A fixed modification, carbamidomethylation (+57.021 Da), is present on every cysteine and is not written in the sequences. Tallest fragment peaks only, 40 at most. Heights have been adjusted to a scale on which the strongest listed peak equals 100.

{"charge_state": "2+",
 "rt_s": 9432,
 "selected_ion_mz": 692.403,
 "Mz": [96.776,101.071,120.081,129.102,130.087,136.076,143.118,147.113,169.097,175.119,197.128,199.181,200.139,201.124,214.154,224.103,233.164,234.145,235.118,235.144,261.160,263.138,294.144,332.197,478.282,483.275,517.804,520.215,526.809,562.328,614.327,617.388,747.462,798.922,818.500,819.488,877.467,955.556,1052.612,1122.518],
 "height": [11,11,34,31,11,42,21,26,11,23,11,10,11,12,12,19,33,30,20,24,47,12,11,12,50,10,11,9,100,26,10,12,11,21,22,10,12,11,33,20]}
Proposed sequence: FLAPHALSSILSK (confidence 0.99)
Elemental formula: C65H106N16O17; Calculated monoisotopic mass: 1382.7922 Da; Share of listed intensity explained: 62%; Bonds covered: 7 of 12; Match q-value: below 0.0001; Measured neutral mass: 1382.791 Da; Stretches of unproven order: F1-L2, L7-L11
Assignments: 120.08: imm(F), 129.10: y1-H2O, 130.09: y1-NH3, 147.11: y1, 169.10: internal AP, 201.12: internal LS, 233.16: a2, 234.15: y2, 235.12: internal PH, 261.16: b2, 332.20: b3, 478.28: y9(2+), 517.80: y10-H2O(2+), 526.81: y10(2+), 562.33: y11(2+), 747.46: y7, 818.50: y8, 955.56: y9, 1052.61: y10

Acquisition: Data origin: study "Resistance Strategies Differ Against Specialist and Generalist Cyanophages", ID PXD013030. Sample details: organism: Synechococcus; treatment: cyanophage infection. Enzymatic digestion was performed using trypsin. Acquired on Q Exactive with HCD.